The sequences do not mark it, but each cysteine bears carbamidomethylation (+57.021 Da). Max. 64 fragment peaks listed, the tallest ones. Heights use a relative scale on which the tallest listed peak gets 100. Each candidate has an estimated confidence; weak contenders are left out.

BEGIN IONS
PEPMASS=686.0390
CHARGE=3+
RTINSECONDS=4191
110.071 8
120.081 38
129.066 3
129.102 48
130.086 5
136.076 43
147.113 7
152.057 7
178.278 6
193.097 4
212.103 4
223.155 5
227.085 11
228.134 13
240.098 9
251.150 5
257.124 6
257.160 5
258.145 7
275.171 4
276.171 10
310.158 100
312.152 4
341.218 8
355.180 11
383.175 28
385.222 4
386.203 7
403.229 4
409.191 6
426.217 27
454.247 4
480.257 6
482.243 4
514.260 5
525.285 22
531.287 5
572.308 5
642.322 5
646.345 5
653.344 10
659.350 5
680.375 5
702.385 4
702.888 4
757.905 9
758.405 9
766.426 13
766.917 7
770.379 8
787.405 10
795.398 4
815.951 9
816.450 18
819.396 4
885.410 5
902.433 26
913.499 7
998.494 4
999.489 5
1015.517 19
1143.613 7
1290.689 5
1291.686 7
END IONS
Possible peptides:
- AK(+226.08)VQLFKIDQQQQQK (good)
Formula: C91H150N26O26S | Precursor mass error: +0.8 ppm | Share of listed intensity explained: 60% | Bonds covered: 13 of 14 | Organism: Mus musculus | Precursor neutral mass: 2055.095 Da
Fragment matches: 147.11 [y1], 275.17 [y2], 403.23 [y3], 531.29 [y4], 659.35 [y5], 787.41 [y6], 902.43 [y7], 1015.52 [y8], 1143.61 [y9], 572.31 [y9(2+)], 1290.69 [y10], 702.39 [y11(2+)], 815.95 [y13(2+)], 426.22 [b2], 525.29 [b3], 653.34 [b4], 766.43 [b5], 913.50 [b6], 129.10 [y1-18], 130.09 [y1-17], 257.16 [y2-18], 258.15 [y2-17], 385.22 [y3-18], 386.20 [y3-17], 514.26 [y4-17], 642.32 [y5-17], 770.38 [y6-17], 885.41 [y7-17], 998.49 [y8-17], 757.91 [y12-17(2+)], 409.19 [b2-17], 228.13 [int VQ], 257.12 [int QQ], 276.17 [int FK], 341.22 [int VQL], 454.25 [int K(+226.08)V], 120.08 [immonium F], 702.89 [y11(2+)+i], 758.41 [y12-17(2+)+i], 816.45 [y13(2+)+i], 999.49 [y8-17+i], 1291.69 [y10+i]

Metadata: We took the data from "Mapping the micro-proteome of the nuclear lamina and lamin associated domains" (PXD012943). The material is from Mus musculus. Cleavage enzyme: trypsin. Setup: LTQ Orbitrap, HCD.